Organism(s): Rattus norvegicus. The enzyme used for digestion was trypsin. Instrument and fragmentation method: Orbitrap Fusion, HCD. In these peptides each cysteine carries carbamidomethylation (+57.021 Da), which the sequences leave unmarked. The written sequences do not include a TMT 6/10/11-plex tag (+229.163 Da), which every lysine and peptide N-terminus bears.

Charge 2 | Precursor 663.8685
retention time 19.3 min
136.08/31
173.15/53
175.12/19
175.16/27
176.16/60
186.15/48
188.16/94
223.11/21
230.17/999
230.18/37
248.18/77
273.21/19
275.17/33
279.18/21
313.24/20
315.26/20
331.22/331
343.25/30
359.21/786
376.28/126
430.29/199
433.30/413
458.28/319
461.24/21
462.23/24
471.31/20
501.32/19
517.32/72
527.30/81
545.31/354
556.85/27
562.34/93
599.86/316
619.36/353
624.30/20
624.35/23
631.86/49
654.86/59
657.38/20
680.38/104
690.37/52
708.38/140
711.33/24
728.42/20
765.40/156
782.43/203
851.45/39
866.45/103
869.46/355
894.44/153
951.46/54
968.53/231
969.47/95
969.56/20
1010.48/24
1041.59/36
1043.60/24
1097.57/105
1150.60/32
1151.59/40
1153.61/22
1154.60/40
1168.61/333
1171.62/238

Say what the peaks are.
ion	m/z
y1	376.28
y2	433.30
y3	562.34
y4	619.36
y5	782.43
y6	869.46
y7	968.53
b1	359.21
b2	458.28
b3	545.31
b4	708.38
b5	765.40
b6	894.44
b7	951.46
y6-H2O	851.45
b3-H2O	527.30
b4-H2O	690.37
a1	331.22
a2	430.29
a3	517.32
a4	680.38
a6	866.45
precursor-H2O^2	654.86
imm(Y)	136.08
whole tag	230.17

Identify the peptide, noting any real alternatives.
1. EVSYGEGK [99%]

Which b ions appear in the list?
b1, b2, b3, b4, b5, b6 and b7.